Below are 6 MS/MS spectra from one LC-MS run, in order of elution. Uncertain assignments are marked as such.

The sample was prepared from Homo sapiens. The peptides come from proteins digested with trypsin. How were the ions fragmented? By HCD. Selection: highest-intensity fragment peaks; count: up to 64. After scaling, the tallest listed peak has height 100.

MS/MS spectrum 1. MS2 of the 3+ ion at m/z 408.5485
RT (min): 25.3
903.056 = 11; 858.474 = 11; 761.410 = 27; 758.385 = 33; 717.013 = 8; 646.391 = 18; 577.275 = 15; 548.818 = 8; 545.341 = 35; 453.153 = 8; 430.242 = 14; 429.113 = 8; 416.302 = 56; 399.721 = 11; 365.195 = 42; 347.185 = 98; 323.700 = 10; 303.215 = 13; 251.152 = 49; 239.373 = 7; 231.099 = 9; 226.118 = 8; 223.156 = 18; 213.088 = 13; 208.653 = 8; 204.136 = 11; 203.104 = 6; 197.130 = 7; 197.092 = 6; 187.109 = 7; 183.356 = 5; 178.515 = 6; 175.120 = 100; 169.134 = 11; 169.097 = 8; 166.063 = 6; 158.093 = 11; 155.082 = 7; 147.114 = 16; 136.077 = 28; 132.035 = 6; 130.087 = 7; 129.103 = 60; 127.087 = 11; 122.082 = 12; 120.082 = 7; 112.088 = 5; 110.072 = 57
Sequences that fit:
* HLNPDTELKR at M+1	highly likely, 90%
Annotated peaks: 110.07 = immonium H, 112.09 = immonium R-NH3, 158.09 = y1-NH3, 175.12 = y1, 203.10 = int TE-CO, 208.65 = y3++, 213.09 = int PD, 223.16 = a2, 231.10 = int TE, 251.15 = b2, 303.22 = y2, 323.70 = y5++, 347.19 = b3-H2O, 365.20 = b3, 416.30 = y3, 545.34 = y4, 577.28 = b5, 646.39 = y5, 761.41 = y6, 858.47 = y7

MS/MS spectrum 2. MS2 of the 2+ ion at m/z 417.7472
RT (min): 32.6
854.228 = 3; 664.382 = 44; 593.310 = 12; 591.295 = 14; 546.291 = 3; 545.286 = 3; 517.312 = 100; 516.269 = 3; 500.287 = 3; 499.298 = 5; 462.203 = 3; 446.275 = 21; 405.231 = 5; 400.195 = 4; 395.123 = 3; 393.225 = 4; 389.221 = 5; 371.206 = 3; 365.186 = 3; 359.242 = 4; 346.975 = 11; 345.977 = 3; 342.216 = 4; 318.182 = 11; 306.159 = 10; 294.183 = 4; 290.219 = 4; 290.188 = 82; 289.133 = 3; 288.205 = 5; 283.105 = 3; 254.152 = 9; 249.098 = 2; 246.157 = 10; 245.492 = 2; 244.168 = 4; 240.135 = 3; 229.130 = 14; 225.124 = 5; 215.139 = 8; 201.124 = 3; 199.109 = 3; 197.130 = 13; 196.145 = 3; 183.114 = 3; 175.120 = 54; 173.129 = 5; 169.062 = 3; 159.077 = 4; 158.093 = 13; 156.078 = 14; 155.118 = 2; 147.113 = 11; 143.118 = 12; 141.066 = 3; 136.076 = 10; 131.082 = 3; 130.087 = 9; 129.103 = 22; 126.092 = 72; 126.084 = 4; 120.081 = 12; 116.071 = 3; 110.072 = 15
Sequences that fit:
* (ac)-KFASIAR	almost certain, 99%
Annotated peaks: 120.08 = immonium F, 131.08 = int AS-CO, 141.07 = int AS-H2O, 143.12 = a1, 158.09 = y1-NH3, 159.08 = int AS, 173.13 = int SI-CO, 175.12 = y1, 183.11 = int SI-H2O, 201.12 = int SI, 229.13 = y2-NH3, 246.16 = y2, 290.19 = a2, 318.18 = b2, 342.22 = y3-NH3, 359.24 = y3, 371.21 = b3-H2O, 389.22 = b3, 446.28 = y4, 499.30 = y5-H2O, 500.29 = y5-NH3, 517.31 = y5, 664.38 = y6

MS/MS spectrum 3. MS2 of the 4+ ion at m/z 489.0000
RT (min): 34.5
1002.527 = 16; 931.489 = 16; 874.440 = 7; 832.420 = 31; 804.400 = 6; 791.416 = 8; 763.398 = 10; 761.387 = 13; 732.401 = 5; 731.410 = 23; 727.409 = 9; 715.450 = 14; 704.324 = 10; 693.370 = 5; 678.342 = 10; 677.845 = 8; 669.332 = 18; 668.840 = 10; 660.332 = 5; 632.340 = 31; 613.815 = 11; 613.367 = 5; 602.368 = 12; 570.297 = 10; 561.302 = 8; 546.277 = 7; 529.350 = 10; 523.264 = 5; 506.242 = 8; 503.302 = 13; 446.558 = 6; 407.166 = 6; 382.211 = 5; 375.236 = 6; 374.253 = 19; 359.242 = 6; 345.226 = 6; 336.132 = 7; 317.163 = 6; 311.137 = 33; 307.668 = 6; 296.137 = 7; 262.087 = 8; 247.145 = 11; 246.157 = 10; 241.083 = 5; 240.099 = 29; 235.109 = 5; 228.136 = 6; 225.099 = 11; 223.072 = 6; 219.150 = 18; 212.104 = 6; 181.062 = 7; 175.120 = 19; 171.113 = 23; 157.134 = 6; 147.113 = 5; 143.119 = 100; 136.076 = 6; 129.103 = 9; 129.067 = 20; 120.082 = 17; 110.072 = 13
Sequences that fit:
* GIEQ(deam)AVQSHAVAEEEARK	about even, 50%
* GIEQAVQ(deam)SHAVAEEEARK	about even, 45%
Too few site-determining ions to place the modification firmly.
Annotated peaks under the best match: 110.07 = immonium H, 129.10 = y1-H2O, 143.12 = a2, 147.11 = y1, 171.11 = b2, 225.10 = int SH, 228.14 = int VQ, 296.14 = int SHA, 307.67 = y5-H2O++, 374.25 = y3, 570.30 = y10++, 613.82 = y11++, 632.34 = y5, 668.84 = y12-H2O++, 669.33 = y12-NH3++, 677.85 = y12++, 678.34 = y12++ isotope, 761.39 = y6, 832.42 = y7, 931.49 = y8, 1002.53 = y9

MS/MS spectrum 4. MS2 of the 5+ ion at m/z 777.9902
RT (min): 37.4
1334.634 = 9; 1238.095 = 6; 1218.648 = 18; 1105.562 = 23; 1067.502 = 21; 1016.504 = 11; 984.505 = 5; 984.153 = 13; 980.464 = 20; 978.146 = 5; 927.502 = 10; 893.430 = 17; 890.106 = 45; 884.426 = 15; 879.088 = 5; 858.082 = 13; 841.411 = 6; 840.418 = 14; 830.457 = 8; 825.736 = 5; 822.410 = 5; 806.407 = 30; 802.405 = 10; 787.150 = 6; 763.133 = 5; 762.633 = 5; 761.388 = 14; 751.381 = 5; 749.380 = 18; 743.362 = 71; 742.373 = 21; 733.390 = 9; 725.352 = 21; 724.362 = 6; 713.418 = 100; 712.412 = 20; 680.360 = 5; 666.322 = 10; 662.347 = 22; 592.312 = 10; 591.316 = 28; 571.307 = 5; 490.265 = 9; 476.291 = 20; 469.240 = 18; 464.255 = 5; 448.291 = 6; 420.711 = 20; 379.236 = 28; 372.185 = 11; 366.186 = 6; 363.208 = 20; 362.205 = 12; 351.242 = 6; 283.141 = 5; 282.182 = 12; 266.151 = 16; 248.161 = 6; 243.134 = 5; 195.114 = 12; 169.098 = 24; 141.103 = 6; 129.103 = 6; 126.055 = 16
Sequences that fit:
* N(deam)GKLEEAPPPALPPPPRPVADKDTSNESSSGSATQNTK	highly likely, 90%
Annotated peaks: 129.10 = y1-H2O, 141.10 = int AP-CO, 169.10 = int AP, 195.11 = int PP, 243.13 = int LE, 248.16 = y2, 266.15 = int APP, 282.18 = int PAL, 283.14 = b3-H2O, 362.21 = y3, 363.21 = int APPP, 366.19 = y7-H2O++, 372.19 = b7++, 379.24 = int PPAL, 420.71 = b8++, 469.24 = b9++, 476.29 = int PPPAL, 490.27 = y4, 591.32 = y5, 662.35 = y6, 725.35 = b7-H2O, 743.36 = b7, 749.38 = y7, 806.41 = y8, 822.41 = b8-H2O, 830.46 = b24+++, 840.42 = b8, 890.11 = y26+++, 893.43 = y9, 980.46 = y10, 1016.50 = b10-H2O, 1067.50 = y11, 1105.56 = b11, 1218.65 = b12, 1334.63 = y26++

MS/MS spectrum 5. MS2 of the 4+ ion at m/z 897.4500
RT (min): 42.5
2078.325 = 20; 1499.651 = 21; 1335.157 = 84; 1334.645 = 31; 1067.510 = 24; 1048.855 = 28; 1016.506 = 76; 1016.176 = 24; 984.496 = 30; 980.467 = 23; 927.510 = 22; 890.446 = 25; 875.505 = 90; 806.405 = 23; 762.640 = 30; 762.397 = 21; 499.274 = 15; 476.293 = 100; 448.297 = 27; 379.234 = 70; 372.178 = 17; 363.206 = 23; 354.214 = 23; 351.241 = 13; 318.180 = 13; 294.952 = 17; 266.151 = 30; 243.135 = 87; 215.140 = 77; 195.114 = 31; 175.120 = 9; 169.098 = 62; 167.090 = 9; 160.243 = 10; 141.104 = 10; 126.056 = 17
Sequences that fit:
* LEEAPPPALPPPPRPVADKDTSNESSSGSATQNTK at M+1	about even, 40%
* LEEAPPPALPPPPRPVADKDTSN(deam)ESSSGSATQNTK	less likely, 20%
A deamidated peptide is hard to tell from a heavier isotope of the unmodified one.
Annotated peaks under the best match: 215.14 = a2, 243.14 = b2, 266.15 = int APP, 363.21 = int APPP, 372.18 = b3, 379.23 = int PPAL, 806.41 = y8, 980.47 = y10, 1016.18 = y30+++, 1016.51 = y30+++ isotope, 1067.51 = y11, 1334.65 = y26++, 1335.16 = y26++ isotope

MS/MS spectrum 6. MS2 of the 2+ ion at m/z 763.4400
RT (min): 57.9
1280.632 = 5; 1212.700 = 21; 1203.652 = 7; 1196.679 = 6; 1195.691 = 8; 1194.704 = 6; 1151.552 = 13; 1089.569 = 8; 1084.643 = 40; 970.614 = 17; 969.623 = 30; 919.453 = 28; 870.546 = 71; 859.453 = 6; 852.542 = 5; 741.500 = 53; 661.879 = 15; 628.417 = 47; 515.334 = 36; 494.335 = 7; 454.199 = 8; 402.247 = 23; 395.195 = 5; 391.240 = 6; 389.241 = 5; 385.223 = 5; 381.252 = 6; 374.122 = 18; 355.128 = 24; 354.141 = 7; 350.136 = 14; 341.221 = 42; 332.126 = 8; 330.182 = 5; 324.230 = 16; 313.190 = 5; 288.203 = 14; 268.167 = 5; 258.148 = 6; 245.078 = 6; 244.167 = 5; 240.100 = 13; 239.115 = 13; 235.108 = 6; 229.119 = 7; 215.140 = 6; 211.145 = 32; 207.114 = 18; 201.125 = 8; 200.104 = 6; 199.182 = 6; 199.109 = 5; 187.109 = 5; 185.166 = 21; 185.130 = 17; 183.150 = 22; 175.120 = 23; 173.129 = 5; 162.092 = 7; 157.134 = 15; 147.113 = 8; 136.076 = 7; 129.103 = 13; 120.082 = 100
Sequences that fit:
* LAQQDVEILLNLR at M+1	highly likely, 85%
Annotated peaks: 157.13 = a2, 175.12 = y1, 185.13 = b2, 200.10 = int AQ, 201.13 = int VE-CO, 229.12 = int VE, 288.20 = y2, 313.19 = b3, 341.22 = int LLN, 385.22 = y3-NH3, 402.25 = y3, 515.33 = y4, 628.42 = y5, 661.88 = y11-H2O++, 741.50 = y6, 852.54 = y7-H2O, 870.55 = y7, 969.62 = y8, 1084.64 = y9, 1194.70 = y10-H2O, 1195.69 = y10-NH3, 1212.70 = y10